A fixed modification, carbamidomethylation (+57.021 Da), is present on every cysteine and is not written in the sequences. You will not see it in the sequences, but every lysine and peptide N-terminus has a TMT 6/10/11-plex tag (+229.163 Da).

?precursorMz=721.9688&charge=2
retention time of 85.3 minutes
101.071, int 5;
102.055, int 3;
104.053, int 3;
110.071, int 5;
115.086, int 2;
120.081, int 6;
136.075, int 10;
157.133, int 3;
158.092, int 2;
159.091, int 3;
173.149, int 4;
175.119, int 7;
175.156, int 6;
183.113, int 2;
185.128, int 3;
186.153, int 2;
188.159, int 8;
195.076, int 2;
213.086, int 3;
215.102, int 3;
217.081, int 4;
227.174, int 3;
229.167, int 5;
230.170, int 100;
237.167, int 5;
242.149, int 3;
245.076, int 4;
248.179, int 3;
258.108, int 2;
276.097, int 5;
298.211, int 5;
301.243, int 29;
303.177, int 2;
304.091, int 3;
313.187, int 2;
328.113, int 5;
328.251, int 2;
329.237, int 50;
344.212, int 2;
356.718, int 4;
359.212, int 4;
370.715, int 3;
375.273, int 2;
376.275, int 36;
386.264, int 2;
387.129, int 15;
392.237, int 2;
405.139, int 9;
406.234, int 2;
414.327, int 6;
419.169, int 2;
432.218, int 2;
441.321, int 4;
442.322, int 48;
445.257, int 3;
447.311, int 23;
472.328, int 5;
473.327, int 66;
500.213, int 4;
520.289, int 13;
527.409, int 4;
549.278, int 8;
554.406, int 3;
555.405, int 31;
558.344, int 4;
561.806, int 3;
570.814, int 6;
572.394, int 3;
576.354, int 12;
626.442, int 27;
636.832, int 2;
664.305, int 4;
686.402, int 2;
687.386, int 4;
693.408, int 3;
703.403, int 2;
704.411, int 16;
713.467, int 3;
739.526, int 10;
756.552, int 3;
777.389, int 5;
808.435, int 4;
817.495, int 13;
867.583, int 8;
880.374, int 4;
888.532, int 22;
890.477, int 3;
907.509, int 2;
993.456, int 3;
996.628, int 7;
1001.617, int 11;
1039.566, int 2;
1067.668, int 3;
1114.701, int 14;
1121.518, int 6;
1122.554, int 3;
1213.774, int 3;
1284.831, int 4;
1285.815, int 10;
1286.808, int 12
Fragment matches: 376.275: y1 +K | 447.311: y2 +A | 576.354: y3 +E | 704.411: y4 +Q | 817.495: y5 +L | 888.532: y6 +A | 1001.617: y7 +I | 1114.701: y8 +L | 329.237: b1 +V | 442.322: b2 +L | 555.405: b3 +I | 626.442: b4 +A | 739.526: b5 +L | 867.583: b6 +Q | 996.628: b7 +E | 1067.668: b8 +A | 558.344: y3-H2O | 686.402: y4-H2O | 687.386: y4-NH3 | 301.243: a1 | 414.327: a2 | 527.409: a3 | 157.133: IA-CO internal | 185.128: IA internal | 227.174: LI internal | 242.149: LQ internal | 258.108: QE internal | 298.211: LIA internal | 313.187: ALQ internal | 101.071: Q immonium | 102.055: E immonium | 230.170: intact tag
Peptide: VLIALQEAK (very strong, 99%)
PTMs: only the fixed ones; Matched intensity: 59%; Cleavages seen: 8 of 8; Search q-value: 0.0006; Species: Felis catus; Cleavage: one end was not made by the enzyme

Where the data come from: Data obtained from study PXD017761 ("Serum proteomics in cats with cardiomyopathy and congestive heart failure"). The origin of the sample is Felis catus. Conditions of this sample: material: serum. Protease used: trypsin. Instrument used: Q Exactive.